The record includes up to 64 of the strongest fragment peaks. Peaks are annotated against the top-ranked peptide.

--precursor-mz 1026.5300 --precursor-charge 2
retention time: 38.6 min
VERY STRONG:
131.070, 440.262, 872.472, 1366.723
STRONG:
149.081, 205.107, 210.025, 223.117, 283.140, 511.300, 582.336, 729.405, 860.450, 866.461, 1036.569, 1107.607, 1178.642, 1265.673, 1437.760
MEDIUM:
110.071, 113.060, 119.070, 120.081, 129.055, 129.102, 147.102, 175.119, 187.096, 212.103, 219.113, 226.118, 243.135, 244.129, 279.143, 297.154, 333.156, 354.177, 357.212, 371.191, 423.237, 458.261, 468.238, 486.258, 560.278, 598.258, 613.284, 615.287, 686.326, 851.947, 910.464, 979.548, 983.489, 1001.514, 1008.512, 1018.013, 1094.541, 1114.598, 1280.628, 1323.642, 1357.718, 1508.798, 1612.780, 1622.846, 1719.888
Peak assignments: [(110.071, "imm(H)"), (120.081, "imm(F)"), (175.119, "y1"), (212.103, "NP internal"), (219.113, "b2"), (226.118, "AAT-H2O internal"), (244.129, "AAT internal"), (283.140, "ANP internal"), (333.156, "b3"), (354.177, "PNAA internal"), (423.237, "y4-NH3"), (440.262, "y4"), (511.300, "y5"), (582.336, "y6"), (598.258, "b6-NH3"), (615.287, "b6"), (686.326, "b7"), (729.405, "y7"), (860.450, "y18²⁺"), (866.461, "y8"), (979.548, "y9"), (1018.013, "p-NH3²⁺"), (1036.569, "y10"), (1107.607, "y11"), (1178.642, "y12"), (1265.673, "y13"), (1323.642, "b14"), (1366.723, "y14"), (1437.760, "y15"), (1508.798, "y16"), (1612.780, "b17"), (1622.846, "y17"), (1719.888, "y18")]
Candidate sequences:
* FANPNAATSAAGIHFAAPPAR: 90%
Chemical formula: C92H138N28O26
Monoisotopic mass: 2051.0337 Da
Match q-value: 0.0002
Residues the ladder does not order: F1-A2, P18-A20

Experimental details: Digested with trypsin. The instrument in this experiment was Q Exactive; ions were fragmented by HCD.